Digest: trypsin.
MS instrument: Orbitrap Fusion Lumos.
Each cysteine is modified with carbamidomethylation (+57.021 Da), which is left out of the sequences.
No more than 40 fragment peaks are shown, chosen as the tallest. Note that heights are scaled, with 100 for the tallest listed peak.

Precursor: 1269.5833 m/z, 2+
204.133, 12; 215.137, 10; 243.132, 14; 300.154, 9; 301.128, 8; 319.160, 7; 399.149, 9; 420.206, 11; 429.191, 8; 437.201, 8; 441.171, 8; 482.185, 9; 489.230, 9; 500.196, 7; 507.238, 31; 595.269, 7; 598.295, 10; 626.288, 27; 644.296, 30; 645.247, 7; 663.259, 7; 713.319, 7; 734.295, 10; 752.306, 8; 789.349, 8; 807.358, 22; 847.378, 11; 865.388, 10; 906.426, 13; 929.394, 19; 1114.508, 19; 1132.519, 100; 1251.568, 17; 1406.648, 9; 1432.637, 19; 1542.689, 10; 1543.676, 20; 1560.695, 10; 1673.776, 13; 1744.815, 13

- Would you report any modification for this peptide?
  The answer is no.

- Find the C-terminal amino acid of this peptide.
  That is lysine (K).

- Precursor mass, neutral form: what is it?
  2537.152 Da = 2 × (m/z − 1.00728).

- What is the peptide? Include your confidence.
  IEGETTYAIQYHPEVYHSTDGK, near certain, 99%

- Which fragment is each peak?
    1132.52 y10
  507.24 y5
  644.30 y6
  626.29 y6-H2O
  807.36 y7
  1543.68 y13-NH3
  1432.64 y12
  1114.51 y10-H2O
  243.13 b2
  1673.78 y14
  906.43 y8
  1744.82 y15
  204.13 y2
  420.21 y4
  847.38 b8-H2O
  1560.70 y13
  215.14 a2
  1542.69 y13-H2O
  865.39 b8
  300.15 b3
  1406.65 b12
  489.23 y5-H2O
  429.19 b4
  441.17 internal HSTD
  301.13 internal YH
  437.20 internal TTYA
  789.35 y7-H2O
  713.32 internal PEVYHS
  319.16 y3

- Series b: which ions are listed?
  b2, b3, b4, b8 and b12.